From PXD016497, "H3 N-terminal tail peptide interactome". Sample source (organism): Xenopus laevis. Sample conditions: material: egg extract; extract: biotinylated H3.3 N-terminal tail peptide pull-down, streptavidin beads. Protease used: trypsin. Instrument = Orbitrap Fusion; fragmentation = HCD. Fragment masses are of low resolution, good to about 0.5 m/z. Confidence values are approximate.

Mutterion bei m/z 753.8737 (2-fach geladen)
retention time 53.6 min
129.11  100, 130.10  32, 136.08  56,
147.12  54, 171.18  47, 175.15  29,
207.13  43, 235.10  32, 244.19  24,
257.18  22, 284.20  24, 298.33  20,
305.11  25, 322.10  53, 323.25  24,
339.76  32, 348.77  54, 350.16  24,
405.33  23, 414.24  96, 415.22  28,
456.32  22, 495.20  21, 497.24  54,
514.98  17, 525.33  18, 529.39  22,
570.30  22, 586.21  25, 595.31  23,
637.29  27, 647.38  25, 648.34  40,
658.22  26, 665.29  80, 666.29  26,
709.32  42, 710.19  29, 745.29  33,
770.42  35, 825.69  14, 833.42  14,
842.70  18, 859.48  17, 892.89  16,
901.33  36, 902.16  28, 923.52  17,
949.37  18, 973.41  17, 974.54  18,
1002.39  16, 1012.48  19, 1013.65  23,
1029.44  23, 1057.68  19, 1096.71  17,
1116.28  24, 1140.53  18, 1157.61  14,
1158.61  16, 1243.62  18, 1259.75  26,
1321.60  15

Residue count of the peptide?
Residues: 12.

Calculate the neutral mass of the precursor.
Evaluating 2 × (m/z − 1.00728) gives 1505.733 Da.

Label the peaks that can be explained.
y(1)-18 129.11, imm Y 136.08, y(1) 147.12, a(2) 322.10, b(2) 350.16, y(4) 414.24, y(4) M+1 415.22, y(5) 529.39, a(5) 709.32, parent-18(2+) 745.29, y(7) 770.42, b(6)-17 833.42, y(8) 901.33, y(9)-17 1012.48, y(9) 1029.44, y(10)-17 1140.53, y(10) 1157.61, b(10)-18 1243.62

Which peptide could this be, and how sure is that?
WYQQMLQDPAVK (almost certain)

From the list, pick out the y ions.
y1, y4, y5, y7, y8, y9 and y10.